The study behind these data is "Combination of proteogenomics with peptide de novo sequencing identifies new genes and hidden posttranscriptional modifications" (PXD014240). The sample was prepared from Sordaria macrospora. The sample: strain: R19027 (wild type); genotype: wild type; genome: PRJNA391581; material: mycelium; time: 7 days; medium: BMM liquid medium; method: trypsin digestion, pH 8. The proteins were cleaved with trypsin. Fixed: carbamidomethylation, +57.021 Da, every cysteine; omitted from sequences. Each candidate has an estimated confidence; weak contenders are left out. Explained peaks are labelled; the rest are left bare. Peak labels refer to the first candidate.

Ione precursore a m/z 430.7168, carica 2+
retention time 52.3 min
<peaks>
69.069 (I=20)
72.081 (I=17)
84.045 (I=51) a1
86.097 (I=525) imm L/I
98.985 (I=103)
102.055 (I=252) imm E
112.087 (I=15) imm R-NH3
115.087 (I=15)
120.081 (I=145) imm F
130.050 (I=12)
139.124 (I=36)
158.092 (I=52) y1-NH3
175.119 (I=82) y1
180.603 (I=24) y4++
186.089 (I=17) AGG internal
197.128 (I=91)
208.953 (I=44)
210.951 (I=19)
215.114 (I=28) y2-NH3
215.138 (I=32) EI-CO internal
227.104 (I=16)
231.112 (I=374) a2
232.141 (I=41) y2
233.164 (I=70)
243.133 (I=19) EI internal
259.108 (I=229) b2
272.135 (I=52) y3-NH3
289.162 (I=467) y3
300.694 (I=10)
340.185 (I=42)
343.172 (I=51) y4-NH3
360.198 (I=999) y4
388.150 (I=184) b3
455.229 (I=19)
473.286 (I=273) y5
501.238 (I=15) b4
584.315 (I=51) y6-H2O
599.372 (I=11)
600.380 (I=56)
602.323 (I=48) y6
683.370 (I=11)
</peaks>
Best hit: (-17.03)-QFEIAGGR, probability 0.99
Chemical formula: C38H57N11O12 | Theoretical neutral mass: 859.4188 Da | Precursor mass error: +0.3 ppm | Bond coverage: 6 of 7 | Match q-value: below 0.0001 | Source protein: Aspartate--tRNA ligase, cytoplasmic (SMACR_00193, A0A8S9A0Y6) | Taxon: Sordaria macrospora | Measured neutral mass: 859.419 Da | Order not shown by the fragments: Q1-F2